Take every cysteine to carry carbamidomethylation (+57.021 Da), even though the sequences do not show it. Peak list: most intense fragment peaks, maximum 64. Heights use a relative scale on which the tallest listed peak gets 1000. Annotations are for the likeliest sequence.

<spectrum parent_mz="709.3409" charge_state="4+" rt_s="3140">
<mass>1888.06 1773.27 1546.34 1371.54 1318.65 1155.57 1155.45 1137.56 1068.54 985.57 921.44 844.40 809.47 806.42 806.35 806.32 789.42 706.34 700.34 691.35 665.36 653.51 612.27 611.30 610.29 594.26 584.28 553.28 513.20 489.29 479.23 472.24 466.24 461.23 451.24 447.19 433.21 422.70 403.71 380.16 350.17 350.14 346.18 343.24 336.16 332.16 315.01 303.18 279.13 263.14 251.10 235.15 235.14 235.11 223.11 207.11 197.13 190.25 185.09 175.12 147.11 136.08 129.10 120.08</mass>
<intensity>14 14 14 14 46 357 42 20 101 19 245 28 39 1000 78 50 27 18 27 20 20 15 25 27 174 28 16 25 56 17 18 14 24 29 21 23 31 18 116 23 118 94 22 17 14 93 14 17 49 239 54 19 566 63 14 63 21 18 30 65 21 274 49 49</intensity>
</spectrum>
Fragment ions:
immonium F	120.08
immonium Y	136.08
y1	175.12
int(PV)	197.13
int(SF-CO)	207.11
int(YS-CO)	223.11
int(SF)	235.11
int(VY-CO)	235.14
int(YS)	251.10
int(VY)	263.14
y2	303.18
int(VYS-H2O)	332.16
y6-H2O(2+)	346.18
int(SFD)	350.14
int(VYS)	350.17
y7(2+)	403.71
int(SFDP)	447.19
y8(2+)	461.23
y3	466.24
int(YSFD)	513.20
y4	553.28
y5	610.29
y6-H2O	691.35
b14-H2O(2+)	700.34
y7	806.42
y8	921.44
y21(2+)	1137.56
Peptide: YNIIGGLDEEGKGAVYSFDPVGSYQR
Confidence: fairly confident
Modifications: none
Theoretical neutral mass: 2833.3559 Da
Cleavages seen: 8 of 25
Order not fixed by the main ion series: Y1-G5, G6-F18, P20-V21

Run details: The sample analysed here came from Homo sapiens. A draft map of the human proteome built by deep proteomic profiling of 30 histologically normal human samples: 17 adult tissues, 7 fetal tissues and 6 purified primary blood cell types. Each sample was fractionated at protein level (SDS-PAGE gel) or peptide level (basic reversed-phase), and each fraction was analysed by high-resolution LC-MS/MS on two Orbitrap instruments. Recorded for this sample: clinical group: histologically normal; time: fetal; material: gut; extract: basic reversed-phase peptide fractionation; method: basic reversed-phase fractionation, LTQ Orbitrap Elite; fraction: 21. Fragmentation: HCD.